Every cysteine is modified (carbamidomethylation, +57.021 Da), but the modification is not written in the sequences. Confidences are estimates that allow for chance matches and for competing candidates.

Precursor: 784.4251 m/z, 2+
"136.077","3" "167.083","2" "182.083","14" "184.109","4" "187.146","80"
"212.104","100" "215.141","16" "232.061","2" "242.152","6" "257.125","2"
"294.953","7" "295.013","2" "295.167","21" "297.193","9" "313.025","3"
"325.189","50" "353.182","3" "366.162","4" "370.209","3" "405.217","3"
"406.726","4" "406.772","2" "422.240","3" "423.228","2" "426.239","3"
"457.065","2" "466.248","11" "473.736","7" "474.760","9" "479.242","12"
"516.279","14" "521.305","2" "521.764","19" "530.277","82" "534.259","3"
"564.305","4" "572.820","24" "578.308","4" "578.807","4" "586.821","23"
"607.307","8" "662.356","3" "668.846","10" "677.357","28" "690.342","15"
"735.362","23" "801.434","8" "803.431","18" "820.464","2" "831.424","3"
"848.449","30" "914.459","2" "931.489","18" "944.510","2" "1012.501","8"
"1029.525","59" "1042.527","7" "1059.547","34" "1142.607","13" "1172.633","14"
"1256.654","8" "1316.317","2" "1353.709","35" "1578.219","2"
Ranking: {"TIPNIPMHIQQLY": 0.99}
Elemental formula: C72H114N18O19S
Monoisotopic mass: 1566.8228 Da
Precursor mass error: +8.2 ppm
Explained intensity: 46%
Protein match: Osteomodulin (OMD, Q99983)
Taxon: Homo sapiens
Residues the ladder does not order: T1-I2, P6-M7, H8-Q10
Peak labels: 182.083 is y1, 295.167 is y2, 423.228 is y3, 801.434 is y6, 1029.525 is y8, 1142.607 is y9, 1256.654 is y10, 1353.709 is y11, 677.357 is y11^2+, 215.141 is b2, 426.239 is b4, 405.217 is y3-H2O, 534.259 is y4-NH3, 1012.501 is y8-NH3, 668.846 is y11-NH3^2+, 564.305 is b10-H2O^2+, 187.146 is a2, 325.189 is IPN internal, 366.162 is PMH internal, 370.209 is IQQ internal, 422.240 is PNIP internal, 607.307 is PMHIQ internal, 690.342 is PNIPMH internal, 735.362 is PMHIQQ internal, 136.077 is Y immonium

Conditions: The sample originates from Homo sapiens. The method of fragmentation was HCD.